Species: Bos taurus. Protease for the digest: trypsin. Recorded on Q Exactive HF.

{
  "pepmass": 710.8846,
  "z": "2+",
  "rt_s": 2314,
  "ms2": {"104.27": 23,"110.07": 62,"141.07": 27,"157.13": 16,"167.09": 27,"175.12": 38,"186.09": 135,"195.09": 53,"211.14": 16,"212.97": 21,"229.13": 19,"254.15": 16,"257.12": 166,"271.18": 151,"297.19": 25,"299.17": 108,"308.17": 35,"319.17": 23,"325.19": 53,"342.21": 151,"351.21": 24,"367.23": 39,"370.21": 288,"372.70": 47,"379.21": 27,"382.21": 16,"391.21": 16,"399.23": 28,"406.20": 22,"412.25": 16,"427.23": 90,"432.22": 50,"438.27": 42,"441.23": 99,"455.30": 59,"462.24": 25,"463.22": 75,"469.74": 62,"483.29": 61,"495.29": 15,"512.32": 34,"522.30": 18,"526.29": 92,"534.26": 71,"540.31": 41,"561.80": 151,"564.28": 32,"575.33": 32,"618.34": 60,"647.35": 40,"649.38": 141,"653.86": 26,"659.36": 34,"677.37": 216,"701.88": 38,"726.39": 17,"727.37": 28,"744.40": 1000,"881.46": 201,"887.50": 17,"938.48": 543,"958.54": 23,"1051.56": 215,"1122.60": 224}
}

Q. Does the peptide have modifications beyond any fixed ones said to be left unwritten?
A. No, nothing to report.

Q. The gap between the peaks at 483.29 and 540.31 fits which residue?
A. Between the peaks lies a gap of 57.02, matching glycine (G), for which the residue mass is 57.02.

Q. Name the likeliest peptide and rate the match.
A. GGAIALGHPLAGSGSR
Match confidence: near certain

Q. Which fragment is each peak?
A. 175.12 y1, 319.17 y3, 406.20 y4, 463.22 y5, 534.26 y6, 647.35 y7, 744.40 y8, 372.70 y8 2+, 881.46 y9, 441.23 y9 2+, 938.48 y10, 469.74 y10 2+, 1051.56 y11, 526.29 y11 2+, 1122.60 y12, 561.80 y12 2+, 618.34 y13 2+, 653.86 y14 2+, 186.09 b3, 299.17 b4, 370.21 b5, 483.29 b6, 540.31 b7, 677.37 b8, 958.54 b11, 726.39 y8-H2O, 727.37 y8-NH3, 432.22 y9-H2O 2+, 522.30 b7-H2O, 659.36 b8-H2O, 271.18 a4, 342.21 a5, 455.30 a6, 512.32 a7, 649.38 a8, 701.88 precursor-H2O 2+, 167.09 int(GH-CO), 195.09 int(GH), 211.14 int(PL), 308.17 int(LGH), 379.21 int(ALGH), 110.07 Imm-H

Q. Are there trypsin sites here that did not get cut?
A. None were missed.